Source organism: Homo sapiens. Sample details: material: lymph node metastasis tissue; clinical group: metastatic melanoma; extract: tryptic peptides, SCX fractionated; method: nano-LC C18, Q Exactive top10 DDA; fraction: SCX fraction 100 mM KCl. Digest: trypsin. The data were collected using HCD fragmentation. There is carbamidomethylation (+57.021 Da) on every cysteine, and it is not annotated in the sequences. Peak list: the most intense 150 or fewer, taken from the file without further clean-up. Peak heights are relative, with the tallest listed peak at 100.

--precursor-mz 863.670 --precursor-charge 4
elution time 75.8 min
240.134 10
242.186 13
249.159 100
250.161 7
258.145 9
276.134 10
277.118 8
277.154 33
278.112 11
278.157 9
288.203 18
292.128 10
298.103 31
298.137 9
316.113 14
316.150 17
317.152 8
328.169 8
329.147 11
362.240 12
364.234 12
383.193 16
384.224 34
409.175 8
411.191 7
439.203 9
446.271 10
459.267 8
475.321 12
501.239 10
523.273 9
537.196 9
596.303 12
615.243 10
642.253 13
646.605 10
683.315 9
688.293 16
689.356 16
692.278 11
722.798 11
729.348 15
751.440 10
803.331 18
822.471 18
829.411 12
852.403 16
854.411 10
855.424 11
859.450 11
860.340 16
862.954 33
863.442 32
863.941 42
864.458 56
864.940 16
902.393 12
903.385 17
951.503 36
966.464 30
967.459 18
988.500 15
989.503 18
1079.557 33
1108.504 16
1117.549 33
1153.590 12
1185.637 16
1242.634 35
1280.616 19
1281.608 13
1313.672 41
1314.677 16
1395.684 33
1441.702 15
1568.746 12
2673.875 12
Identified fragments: 249.159 = a2 | 1313.672 = y11 | 951.503 = y8 | 1242.634 = y10 | 1079.557 = y9 | 277.154 = b2 | 822.471 = y7 | 316.150 = int(SEV) | 1314.677 = y11+i | 1441.702 = y12 | 475.321 = y4 | 362.240 = y3 | 829.411 = y14²⁺ | 329.147 = int(Q(deam)QA) | 751.440 = y6 | 240.134 = int(VAS-H2O) | 278.157 = b2+i | 258.145 = int(VAS) | 298.137 = int(SEV-H2O) | 317.152 = int(SEV)+i | 250.161 = a2+i
Proposed peptides:
- YLSEVASGDNKQTTVSNSQ(deam)QAYQEAFEISKK 30%
- YLSEVASGDNKQTTVSNSQQ(deam)AYQEAFEISKK 25%
- YLSEVASGDNKQTTVSNSQQAYQEAFEISKK selected as M+1 15%
- YLSEVASGDN(deam)KQTTVSNSQQAYQEAFEISKK 10%